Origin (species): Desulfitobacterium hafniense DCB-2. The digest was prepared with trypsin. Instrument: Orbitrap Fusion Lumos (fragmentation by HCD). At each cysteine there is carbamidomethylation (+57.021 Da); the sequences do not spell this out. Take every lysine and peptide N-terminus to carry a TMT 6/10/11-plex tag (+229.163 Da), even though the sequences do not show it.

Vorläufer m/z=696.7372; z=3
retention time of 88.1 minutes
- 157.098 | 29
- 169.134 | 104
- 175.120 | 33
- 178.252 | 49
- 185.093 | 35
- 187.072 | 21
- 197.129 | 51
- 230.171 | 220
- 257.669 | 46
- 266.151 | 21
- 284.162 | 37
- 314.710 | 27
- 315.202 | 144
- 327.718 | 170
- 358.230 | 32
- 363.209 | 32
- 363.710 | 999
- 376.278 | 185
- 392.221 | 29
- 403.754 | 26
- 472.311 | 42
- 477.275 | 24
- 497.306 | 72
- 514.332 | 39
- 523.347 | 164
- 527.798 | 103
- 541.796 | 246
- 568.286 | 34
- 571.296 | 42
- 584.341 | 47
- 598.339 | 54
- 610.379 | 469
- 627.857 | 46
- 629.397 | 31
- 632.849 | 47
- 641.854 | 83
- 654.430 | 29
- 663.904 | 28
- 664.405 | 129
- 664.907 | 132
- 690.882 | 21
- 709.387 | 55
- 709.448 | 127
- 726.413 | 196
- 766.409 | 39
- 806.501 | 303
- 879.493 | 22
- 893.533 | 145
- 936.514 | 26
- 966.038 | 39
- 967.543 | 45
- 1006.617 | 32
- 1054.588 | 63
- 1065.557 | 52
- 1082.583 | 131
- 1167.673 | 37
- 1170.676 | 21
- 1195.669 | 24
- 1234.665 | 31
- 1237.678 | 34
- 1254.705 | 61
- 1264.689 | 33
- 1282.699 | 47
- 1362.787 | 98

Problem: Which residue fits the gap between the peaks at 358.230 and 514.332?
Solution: Spacing 156.102 -> arginine (R), residue mass 156.101.

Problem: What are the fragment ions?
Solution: y1 +K (376.278), y2 +F (523.347), y3 +S (610.379), y4 +V (709.448), y5 +P (806.501), y5²⁺ (403.754), y6 +S (893.533), y7 +I (1006.617), y11 (1362.787), b1 +Q (358.230), b2 +R (514.332), b2²⁺ (257.669), b4 +PN(+0.98) (726.413), b4²⁺ (363.710), b5²⁺ +G (392.221), b7²⁺ +IG (477.275), b8 +E (1082.583), b8²⁺ (541.796), b9 +I (1195.669), b9²⁺ (598.339), b10 +S (1282.699), b10²⁺ (641.854), b2-NH3 (497.306), b4-NH3 (709.387), b5-NH3 (766.409), b6-NH3 (879.493), b7-NH3 (936.514), b8-NH3 (1065.557), b10-H2O (1264.689), b10-H2O²⁺ (632.849), a8 (1054.588), a9 (1167.673), a10 (1254.705), internal SP-CO (157.098), internal PV-CO (169.134), internal SP (185.093), internal GE (187.072), internal PV (197.129), internal SPV-H2O (266.151), internal SPV (284.162), whole tag (230.171)

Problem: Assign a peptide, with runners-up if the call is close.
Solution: QRPN(+0.98)GIGEISPVSFK
ID confidence: 99%

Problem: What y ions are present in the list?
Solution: y1, y2, y3, y4, y5, y6, y7 and y11.

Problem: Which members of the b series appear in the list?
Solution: b1, b2, b4, b5, b7, b8, b9 and b10.

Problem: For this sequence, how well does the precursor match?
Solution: The m/z should be 696.7333 in theory, so the error is +5.6 ppm.

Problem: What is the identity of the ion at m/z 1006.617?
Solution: That peak, m/z 1006.617, is y7: the last 7 residues (ISPVSFK), charge 1+.